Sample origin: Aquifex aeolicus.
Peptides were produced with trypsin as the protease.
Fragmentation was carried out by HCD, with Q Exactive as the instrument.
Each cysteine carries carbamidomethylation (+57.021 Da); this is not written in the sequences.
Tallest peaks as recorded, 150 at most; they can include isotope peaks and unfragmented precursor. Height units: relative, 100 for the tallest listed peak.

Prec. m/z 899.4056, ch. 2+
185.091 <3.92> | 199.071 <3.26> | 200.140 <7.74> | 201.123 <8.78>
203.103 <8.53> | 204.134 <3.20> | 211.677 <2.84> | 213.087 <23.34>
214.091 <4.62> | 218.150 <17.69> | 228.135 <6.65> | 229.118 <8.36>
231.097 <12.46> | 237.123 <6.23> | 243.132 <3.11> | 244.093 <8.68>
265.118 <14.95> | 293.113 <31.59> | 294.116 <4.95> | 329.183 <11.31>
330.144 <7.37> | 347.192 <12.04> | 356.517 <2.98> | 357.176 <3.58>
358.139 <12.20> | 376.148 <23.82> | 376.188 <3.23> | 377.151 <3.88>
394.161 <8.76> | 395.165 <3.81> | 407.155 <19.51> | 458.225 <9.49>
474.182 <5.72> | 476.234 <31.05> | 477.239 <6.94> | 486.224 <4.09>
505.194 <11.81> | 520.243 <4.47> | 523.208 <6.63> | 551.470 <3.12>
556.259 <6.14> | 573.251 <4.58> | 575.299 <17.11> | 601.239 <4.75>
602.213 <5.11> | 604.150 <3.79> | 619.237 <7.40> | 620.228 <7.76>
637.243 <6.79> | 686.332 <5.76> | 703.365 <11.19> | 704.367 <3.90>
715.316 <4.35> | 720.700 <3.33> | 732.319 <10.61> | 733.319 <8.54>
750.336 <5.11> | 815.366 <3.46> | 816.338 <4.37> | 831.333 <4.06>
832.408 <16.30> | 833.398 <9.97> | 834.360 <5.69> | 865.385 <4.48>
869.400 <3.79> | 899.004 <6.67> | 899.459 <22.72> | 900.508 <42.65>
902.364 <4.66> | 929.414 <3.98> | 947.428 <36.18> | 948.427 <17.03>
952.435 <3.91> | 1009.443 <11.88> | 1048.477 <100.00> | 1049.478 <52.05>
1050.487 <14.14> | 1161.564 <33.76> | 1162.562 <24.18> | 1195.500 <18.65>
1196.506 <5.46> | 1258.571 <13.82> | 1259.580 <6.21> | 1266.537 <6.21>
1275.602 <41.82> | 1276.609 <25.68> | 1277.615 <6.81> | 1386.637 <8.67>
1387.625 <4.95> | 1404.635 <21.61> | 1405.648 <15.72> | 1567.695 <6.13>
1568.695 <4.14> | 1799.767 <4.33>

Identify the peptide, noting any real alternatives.
ETYENLTDEQVEEAK (prob. 99%)

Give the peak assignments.
y9 1048.477
y9 M+1 1049.478
y11 1275.602
y8 947.428
y10 1161.564
int. YE 293.113
y4 476.234
y11 M+1 1276.609
y10 M+1 1162.562
b3-H2O 376.148
b2-H2O 213.087
y12 1404.635
int. YEN 407.155
y2 218.150
y5 575.299
y8 M+1 948.427
y7 832.408
y12 M+1 1405.648
int. TY 265.118
y9 M+2 1050.487
y11-NH3 1258.571
b2 231.097
y3 347.192
b4-H2O 505.194
y3-H2O 329.183
y6 703.365
b6-H2O 732.319
y4-H2O 458.225
y2-NH3 201.123
b3 394.161
int. EN 244.093
y12-H2O 1386.637
b6-H2O M+1 733.319
a2 203.103
int. VE 229.118
b5-NH3 620.228
y2-H2O 200.140
b5-H2O 619.237
y4 M+1 477.239
y11 M+2 1277.615
b5 637.243
int. NL 228.135
b4 523.208
int. TY-CO 237.123
y11-NH3 M+1 1259.580
y13 1567.695
y6-NH3 686.332
int. TDEQ 474.182
b7-NH3 834.360
b6 750.336
int. YE M+1 294.116
b2-H2O M+1 214.091
int. YENL 520.243
y13 M+1 1568.695
y8-H2O 929.414
y6 M+1 704.367
b3-H2O M+1 377.151
b3 M+1 395.165
int. ENL 357.176
y7-NH3 815.366

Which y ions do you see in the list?
y2, y3, y4, y5, y6, y7, y8, y9, y10, y11, y12 and y13.

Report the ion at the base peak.
mz=1048.477; ion=y9; description=the last 9 residues (TDEQVEEAK), charge 1+

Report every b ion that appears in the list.
b2, b3, b4, b5 and b6.

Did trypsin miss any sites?
Missed cleavages: none.